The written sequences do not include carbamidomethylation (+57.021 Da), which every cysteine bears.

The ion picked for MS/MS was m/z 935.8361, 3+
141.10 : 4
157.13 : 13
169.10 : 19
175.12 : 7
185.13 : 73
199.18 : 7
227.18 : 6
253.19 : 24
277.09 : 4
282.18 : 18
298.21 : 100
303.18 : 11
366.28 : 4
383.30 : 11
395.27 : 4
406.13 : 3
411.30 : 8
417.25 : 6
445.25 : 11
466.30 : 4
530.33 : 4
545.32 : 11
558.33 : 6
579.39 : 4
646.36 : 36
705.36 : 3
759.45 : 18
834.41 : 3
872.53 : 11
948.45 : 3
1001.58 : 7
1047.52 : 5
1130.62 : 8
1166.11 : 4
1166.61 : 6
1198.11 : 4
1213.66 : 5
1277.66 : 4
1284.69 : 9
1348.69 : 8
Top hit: LALLPAIYLM(+15.99)ENVAM(+15.99)EELITK(+114.04)QR
Assignment confidence: very high
Molecular formula: C124H209N31O38S2; Calculated monoisotopic mass: 2804.4816 Da; Error: +1.7 ppm; Bond coverage: 14 of 22; Neutral mass: 2804.486 Da; Order taken from the database: L1-A2, P5-A6, I7-V13
Peak annotations: 141.10 PA-CO internal | 157.13 a2 | 169.10 PA internal | 175.12 y1 | 185.13 b2 | 199.18 LL-CO internal | 227.18 LL internal | 277.09 M(+15.99)E internal | 282.18 LPA internal | 298.21 b3 | 303.18 y2 | 383.30 a4 | 395.27 ALLP internal | 406.13 M(+15.99)EE internal | 411.30 b4 | 445.25 PAIY internal | 545.32 y3 | 558.33 PAIYL internal | 579.39 b6 | 646.36 y4 | 705.36 PAIYLM(+15.99) internal | 759.45 y5 | 872.53 y6 | 1001.58 y7 | 1130.62 y8 | 1166.11 y19-CH4SO^2 | 1166.61 y19-CH4SO^2 M+1 | 1198.11 y19^2 | 1213.66 y9-CH4SO | 1277.66 y9 | 1284.69 y10-CH4SO | 1348.69 y10

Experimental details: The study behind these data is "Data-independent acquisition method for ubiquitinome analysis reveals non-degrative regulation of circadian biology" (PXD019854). The sample material stems from Homo sapiens. Experimental condition: strain: U2OS; material: cells; treatment: MG132 (proteasome inhibitor); dose: 10 µM; time: 4 h; medium: DMEM with 10% fetal bovine serum; extract: diGly (K-ε-GG) antibody enrichment; fraction: pool P1. enzyme=trypsin. Fragmentation: HCD; instrument: Q Exactive.